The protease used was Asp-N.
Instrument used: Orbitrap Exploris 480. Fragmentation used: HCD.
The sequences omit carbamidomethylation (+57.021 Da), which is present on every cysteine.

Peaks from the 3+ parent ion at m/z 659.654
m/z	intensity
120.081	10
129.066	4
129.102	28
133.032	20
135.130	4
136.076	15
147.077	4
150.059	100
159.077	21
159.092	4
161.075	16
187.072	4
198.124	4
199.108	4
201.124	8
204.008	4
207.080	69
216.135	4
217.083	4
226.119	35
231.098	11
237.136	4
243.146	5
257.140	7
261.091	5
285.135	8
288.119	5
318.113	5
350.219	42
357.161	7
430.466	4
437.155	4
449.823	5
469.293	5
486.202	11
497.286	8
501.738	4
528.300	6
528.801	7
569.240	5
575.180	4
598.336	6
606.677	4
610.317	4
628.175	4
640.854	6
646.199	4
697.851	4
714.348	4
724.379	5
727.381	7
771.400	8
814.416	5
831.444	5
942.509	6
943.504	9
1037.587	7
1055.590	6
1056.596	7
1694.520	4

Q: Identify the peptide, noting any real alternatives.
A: LVHFTESKLPQMETEGM
Estimated probability: 99%

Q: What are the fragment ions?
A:
Imm-F 120.081
y1 150.059
internal EG-CO 159.077
internal EG 187.072
internal PQ-CO 198.124
y2 207.080
internal SK 216.135
internal ES 217.083
internal PQ 226.119
internal TE 231.098
internal VH 237.136
internal HF-CO 257.140
internal ME 261.091
internal HF 285.135
internal TEG 288.119
y3-H2O 318.113
b3 350.219
internal PQM 357.161
a4 469.293
internal PQME 486.202
b4 497.286
b9(2+) 528.300
b9(2+) isotope 528.801
b5 598.336
b11(2+) 640.854
b6 727.381
b7 814.416
b8 942.509
b9-H2O 1037.587
b9 1055.590
b9 isotope 1056.596

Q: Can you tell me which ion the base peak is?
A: That's y1 at m/z 150.059, in other words the last residue (M), charge 1+.

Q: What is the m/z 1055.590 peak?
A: Ion: b9. m/z: 1055.590. Corresponds to the first 9 residues (LVHFTESKL), charge 1+.

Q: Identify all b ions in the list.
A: b3, b4, b5, b6, b7, b8, b9 and b11.